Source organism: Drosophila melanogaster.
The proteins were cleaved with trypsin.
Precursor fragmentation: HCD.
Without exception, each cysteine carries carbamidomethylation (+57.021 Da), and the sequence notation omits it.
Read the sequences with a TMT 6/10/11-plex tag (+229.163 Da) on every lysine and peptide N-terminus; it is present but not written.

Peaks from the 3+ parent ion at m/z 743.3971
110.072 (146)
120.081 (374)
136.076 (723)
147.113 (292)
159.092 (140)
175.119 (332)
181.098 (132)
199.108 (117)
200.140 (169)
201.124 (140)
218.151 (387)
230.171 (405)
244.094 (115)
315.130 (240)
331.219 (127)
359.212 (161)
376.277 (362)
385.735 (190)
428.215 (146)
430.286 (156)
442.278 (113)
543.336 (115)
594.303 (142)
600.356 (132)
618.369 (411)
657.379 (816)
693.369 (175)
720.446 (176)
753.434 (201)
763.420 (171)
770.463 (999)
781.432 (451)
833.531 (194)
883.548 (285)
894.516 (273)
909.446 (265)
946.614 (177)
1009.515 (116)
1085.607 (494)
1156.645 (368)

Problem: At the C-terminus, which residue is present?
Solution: It is arginine (R).

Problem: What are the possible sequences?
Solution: TVTSYLPTQVTDVFSQGR 0.99

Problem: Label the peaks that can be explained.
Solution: {"120.081": "immonium F", "136.076": "immonium Y", "175.119": "y1", "230.171": "tag ion", "331.219": "b1", "430.286": "b2", "594.303": "y5", "600.356": "b4-H2O", "618.369": "b4", "693.369": "y6", "753.434": "a5", "763.420": "b5-H2O", "781.432": "b5", "894.516": "b6", "909.446": "y8"}

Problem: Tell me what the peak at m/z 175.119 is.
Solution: The peak at m/z 175.119 is the ion y1, which here means the last residue (R), charge 1+.